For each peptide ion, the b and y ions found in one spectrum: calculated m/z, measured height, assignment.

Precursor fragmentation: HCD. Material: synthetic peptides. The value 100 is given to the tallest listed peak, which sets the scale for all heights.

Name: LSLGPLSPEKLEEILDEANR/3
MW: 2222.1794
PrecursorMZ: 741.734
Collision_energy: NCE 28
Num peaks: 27
175.119 5 y1
201.123 23 b2
289.162 6 y2
360.199 11 y3
371.229 18 b4
415.722 5 y7(2+)
468.282 10 b5
489.242 22 y4
604.269 65 y5
632.861 6 b12(2+)
668.398 6 b7
697.382 25 b13(2+)
717.353 66 y6
753.924 12 b14(2+)
778.402 43 y13(2+)
821.918 45 y14(2+)
830.437 22 y7
867.980 6 b16(2+)
878.460 9 y15(2+)
894.493 5 b9
926.986 80 y16(2+)
955.497 100 y17(2+)
959.479 19 y8
1012.039 26 y18(2+)
1055.555 16 y19(2+)
1088.522 8 y9
1393.757 7 b13

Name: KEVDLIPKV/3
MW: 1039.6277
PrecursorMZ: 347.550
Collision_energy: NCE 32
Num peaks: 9
118.086 3 y1
172.121 11 y3(2+)
246.181 44 y2
258.145 16 b2
343.234 100 y3
357.213 21 b3
456.318 3 y4
472.240 33 b4
585.324 48 b5

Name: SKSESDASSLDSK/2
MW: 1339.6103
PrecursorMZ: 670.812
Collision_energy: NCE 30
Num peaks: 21
147.113 10 y1
216.134 64 b2
234.145 45 y2
303.166 10 b3
349.172 13 y3
432.209 8 b4
462.256 5 y4
519.241 2 b5
549.288 10 y5
627.296 11 y12(2+)
634.268 8 b6
636.320 14 y6
705.305 3 b7
707.357 14 y7
822.384 13 y8
909.416 32 y9
992.453 2 b10
1038.459 21 y10
1107.480 32 b11
1125.491 100 y11
1194.512 2 b12

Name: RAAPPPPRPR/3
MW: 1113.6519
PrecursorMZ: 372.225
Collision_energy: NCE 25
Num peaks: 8
175.119 44 y1
299.183 100 b3
396.235 41 b4
408.746 30 y7(2+)
444.264 33 y8(2+)
479.783 42 y9(2+)
525.326 35 y4
622.378 25 y5

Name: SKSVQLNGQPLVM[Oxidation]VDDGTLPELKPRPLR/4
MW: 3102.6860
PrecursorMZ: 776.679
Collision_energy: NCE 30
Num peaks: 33
175.119 15 y1
216.134 7 b2
303.166 4 b3
385.256 5 y3
402.235 4 b4
407.725 5 b8(2+)
440.298 4 y7(2+)
471.754 13 b9(2+)
520.280 10 b10(2+)
530.293 7 b5
553.346 14 y9(2+)
569.325 4 y15(3+)
576.822 12 b11(2+)
609.888 8 y10(2+)
618.336 13 y16(3+)
626.356 9 b12(2+)
643.377 7 b6
651.359 9 y17(3+)
660.411 7 y11(2+)
688.922 57 y12(2+)
699.874 6 b13(2+)
721.405 41 y19(3+)
746.436 43 y13(2+)
757.420 5 b7
803.949 100 y14(2+)
853.483 65 y15(2+)
864.435 8 b16(2+)
927.001 51 y16(2+)
942.500 53 b9
976.535 29 y17(2+)
1081.604 9 y19(2+)
1152.637 11 b11
1251.706 9 b12

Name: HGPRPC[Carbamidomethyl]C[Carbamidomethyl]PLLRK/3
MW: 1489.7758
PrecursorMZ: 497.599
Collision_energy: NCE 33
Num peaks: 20
147.113 9 y1
195.088 24 b2
224.624 3 b4(2+)
273.151 1 b5(2+)
303.214 1 y2
313.721 2 y5(2+)
353.166 1 b6(2+)
416.298 2 y3
433.181 6 b7(2+)
481.708 2 b8(2+)
522.278 2 y8(2+)
529.382 2 y4
538.250 5 b9(2+)
594.792 1 b10(2+)
626.435 11 y5
648.855 43 y10(2+)
672.842 2 b11(2+)
677.366 100 y11(2+)
786.465 2 y6
1043.549 5 y8

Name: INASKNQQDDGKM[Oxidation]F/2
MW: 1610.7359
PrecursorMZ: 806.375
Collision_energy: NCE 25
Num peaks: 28
228.134 27 b2
299.171 26 b3
313.122 64 y2
386.203 10 b4
441.217 8 y3
498.238 56 y4
514.298 16 b5
613.265 29 y5
613.777 7 y10(2+)
628.341 18 b6
650.318 68 b12(2+)
657.293 24 y11(2+)
692.812 73 y12(2+)
723.836 100 b13(2+)
728.292 22 y6
749.833 52 y13(2+)
756.400 17 b7
856.351 9 y7
884.458 18 b8
984.409 12 y8
999.485 32 b9
1098.452 50 y9
1114.512 62 b10
1171.534 11 b11
1226.547 14 y10
1299.629 70 b12
1313.579 14 y11
1384.616 13 y12

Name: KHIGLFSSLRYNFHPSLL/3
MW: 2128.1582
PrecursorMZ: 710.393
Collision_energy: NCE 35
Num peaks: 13
132.102 37 y1
245.186 42 y2
266.161 47 b2
379.245 29 b3
429.271 100 y4
566.330 13 y5
630.348 9 y10(2+)
708.891 18 b12(2+)
782.425 38 b13(2+)
850.955 27 b14(2+)
875.967 27 y15(2+)
932.509 25 y16(2+)
1001.039 13 y17(2+)

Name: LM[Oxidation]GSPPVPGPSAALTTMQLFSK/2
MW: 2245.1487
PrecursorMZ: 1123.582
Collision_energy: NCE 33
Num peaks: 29
147.113 3 y1
234.145 14 y2
261.127 14 b2
318.148 5 b3
381.213 17 y3
405.180 16 b4
494.297 10 y4
502.233 6 b5
599.286 3 b6
622.356 6 y5
697.871 2 y13(2+)
698.354 41 b7
753.396 7 y6
774.908 17 y15(2+)
824.442 2 y16(2+)
852.428 2 b9
854.444 7 y7
921.495 100 y18(2+)
955.492 11 y8
1068.576 7 y9
1139.613 5 y10
1210.650 3 y11
1297.682 2 y12
1394.735 8 y13
1451.756 5 y14
1548.809 90 y15
1647.877 3 y16
1744.930 5 y17
1841.983 7 y18

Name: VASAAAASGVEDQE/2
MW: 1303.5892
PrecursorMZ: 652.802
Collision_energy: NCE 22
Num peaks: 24
148.060 62 y1
171.113 18 b2
258.145 14 b3
276.119 49 y2
329.182 15 b4
391.146 44 y3
400.219 54 b5
471.256 93 b6
520.189 54 y4
542.293 100 b7
619.257 13 y5
629.325 29 b8
676.278 49 y6
686.347 25 b9
763.310 93 y7
785.415 56 b10
834.348 58 y8
905.385 32 y9
914.458 42 b11
976.422 15 y10
1029.485 22 b12
1047.459 4 y11
1134.491 6 y12
1157.543 20 b13

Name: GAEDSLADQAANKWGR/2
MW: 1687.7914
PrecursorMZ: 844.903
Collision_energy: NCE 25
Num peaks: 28
175.119 7 y1
232.140 38 y2
258.108 4 b3
373.135 9 b4
418.220 45 y3
460.167 7 b5
546.315 17 y4
558.781 10 y10(2+)
573.251 30 b6
615.323 8 y11(2+)
644.289 25 b7
658.839 100 y12(2+)
660.358 28 y5
716.352 61 y13(2+)
731.395 36 y6
759.316 48 b8
780.874 39 y14(2+)
802.432 47 y7
816.392 25 y15(2+)
887.374 7 b9
930.490 86 y8
958.411 18 b10
1029.448 8 b11
1045.517 76 y9
1116.554 91 y10
1229.639 7 y11
1271.586 21 b13
1457.666 17 b14

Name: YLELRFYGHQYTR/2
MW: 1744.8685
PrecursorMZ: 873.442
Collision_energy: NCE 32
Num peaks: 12
175.119 27 y1
277.155 8 b2
406.197 10 b3
590.301 9 b9(2+)
654.330 24 b10(2+)
670.847 100 y10(2+)
675.382 9 b5
735.862 7 b11(2+)
761.369 8 y6
924.432 11 y7
1042.536 9 b8
1071.501 34 y8

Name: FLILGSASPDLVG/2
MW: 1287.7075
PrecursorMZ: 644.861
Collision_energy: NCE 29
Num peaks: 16
175.108 72 y2
261.160 70 b2
288.192 3 y3
374.244 52 b3
487.328 13 b4
500.271 22 y5
544.349 10 b5
587.304 9 y6
631.381 7 b6
658.341 7 y7
702.419 23 b7
789.451 44 b8
802.394 3 y9
915.478 4 y10
1001.530 100 b10
1114.614 50 b11

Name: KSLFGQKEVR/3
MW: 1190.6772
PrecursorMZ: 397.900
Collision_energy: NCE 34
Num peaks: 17
175.119 64 y1
216.134 3 b2
266.166 7 y4(2+)
274.187 95 y2
329.218 7 b3
358.706 33 y6(2+)
403.230 75 y3
432.240 100 y7(2+)
476.287 4 b4
488.782 24 y8(2+)
531.325 64 y4
532.298 76 y9(2+)
533.308 18 b5
659.383 15 y5
661.367 3 b6
716.405 80 y6
863.473 57 y7